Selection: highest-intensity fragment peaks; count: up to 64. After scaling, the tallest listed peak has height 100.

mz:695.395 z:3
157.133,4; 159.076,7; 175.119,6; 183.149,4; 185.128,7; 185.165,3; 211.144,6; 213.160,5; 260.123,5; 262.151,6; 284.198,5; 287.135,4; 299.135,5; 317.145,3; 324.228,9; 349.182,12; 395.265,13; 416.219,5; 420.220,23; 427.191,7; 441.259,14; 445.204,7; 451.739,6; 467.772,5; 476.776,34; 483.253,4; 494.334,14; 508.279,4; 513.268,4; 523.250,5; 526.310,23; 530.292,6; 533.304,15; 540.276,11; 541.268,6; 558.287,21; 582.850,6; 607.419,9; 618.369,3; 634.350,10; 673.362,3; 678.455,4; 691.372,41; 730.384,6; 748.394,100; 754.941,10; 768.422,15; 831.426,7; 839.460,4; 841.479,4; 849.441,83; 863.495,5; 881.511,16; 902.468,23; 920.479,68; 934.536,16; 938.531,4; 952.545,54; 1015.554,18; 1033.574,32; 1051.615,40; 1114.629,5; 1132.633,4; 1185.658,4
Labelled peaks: int LA-CO at 157.133, b2 at 159.076, y1 at 175.119, int IP-CO at 183.149, int LA at 185.128, int VL-CO at 185.165, int IP at 211.144, int VL at 213.160, b3 at 260.123, y2 at 262.151, int LAV at 284.198, int TGQ at 287.135, b4-H2O at 299.135, b4 at 317.145, int IPL at 324.228, y3 at 349.182, int PLLA at 395.265, y9-H2O++ at 416.219, y4 at 420.220, b5-H2O at 427.191, b5 at 445.204, y10-H2O++ at 451.739, int PLLAV at 494.334, y11-H2O++ at 508.279, a6 at 530.292, y5 at 533.304, b6-H2O at 540.276, b6 at 558.287, int PLLAVL at 607.419, y6 at 634.350, y7-H2O at 673.362, y7 at 691.372, y8-H2O at 730.384, y8 at 748.394, y16-H2O++ at 754.941, b8 at 768.422, y9-H2O at 831.426, y9 at 849.441, b9-H2O at 863.495, b9 at 881.511, y10-H2O at 902.468, y10 at 920.479, b10-H2O at 934.536, b10 at 952.545, y11-H2O at 1015.554, b11 at 1051.615, y12-H2O at 1114.629, y12 at 1132.633, y13-H2O at 1185.658
Best candidate: TGTGQIPLLAVLATGGTIASSR (99%)
Mods: none | Calculated monoisotopic mass: 2083.1637 Da | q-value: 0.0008 | Source protein: Asparaginase (Pden_4244, A1B9W4) | Species: Paracoccus denitrificans | Neutral mass: 2083.163 Da | Specificity: one end was not made by the enzyme | Residues the ladder does not order: T1-G2, P7-L8

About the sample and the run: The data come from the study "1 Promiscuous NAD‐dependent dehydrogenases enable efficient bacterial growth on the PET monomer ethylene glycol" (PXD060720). The analysed material came from Paracoccus denitrificans SD1. The digestion used trypsin. Data were collected with HCD fragmentation on Orbitrap Exploris 480.